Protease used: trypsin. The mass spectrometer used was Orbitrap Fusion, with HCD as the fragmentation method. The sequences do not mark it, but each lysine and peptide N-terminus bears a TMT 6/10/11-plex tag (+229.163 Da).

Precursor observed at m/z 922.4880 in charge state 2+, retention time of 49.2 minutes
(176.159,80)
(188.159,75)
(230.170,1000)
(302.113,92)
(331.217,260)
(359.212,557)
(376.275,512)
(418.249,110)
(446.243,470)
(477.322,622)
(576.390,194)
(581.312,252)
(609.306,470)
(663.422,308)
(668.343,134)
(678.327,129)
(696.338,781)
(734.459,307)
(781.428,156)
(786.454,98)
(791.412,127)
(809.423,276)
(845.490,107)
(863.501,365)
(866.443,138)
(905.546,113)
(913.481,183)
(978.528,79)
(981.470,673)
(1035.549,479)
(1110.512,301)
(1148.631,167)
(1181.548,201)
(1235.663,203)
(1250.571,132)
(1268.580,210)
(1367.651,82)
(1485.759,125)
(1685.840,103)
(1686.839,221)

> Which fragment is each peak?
{"cleaved tag": 230.170, "b4": 696.338, "b7": 981.470, "y2": 477.322, "b1": 359.212, "y1": 376.275, "y8": 1035.549, "b3": 609.306, "b2": 446.243, "y6": 863.501, "y4": 663.422, "y5": 734.459, "b8": 1110.512, "b5": 809.423, "a1": 331.217, "a3": 581.312, "b10": 1268.580, "y10": 1235.663, "b9": 1181.548, "y3": 576.390, "precursor-H2O++": 913.481, "y9": 1148.631, "a5": 781.428, "b6": 866.443, "a4": 668.343, "b10-H2O": 1250.571, "b4-H2O": 678.327, "b5-H2O": 791.412, "y12": 1485.759, "a2": 418.249, "y6-H2O": 845.490, "b11": 1367.651, "y7": 978.528}

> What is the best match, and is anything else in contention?
#1 ESYSIGDEASVTK (99%)

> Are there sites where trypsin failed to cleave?
No missed cleavages.

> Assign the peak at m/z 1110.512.
Assignment for m/z 1110.512: b8, i.e. the first 8 residues (ESYSIGDE), charge 1+.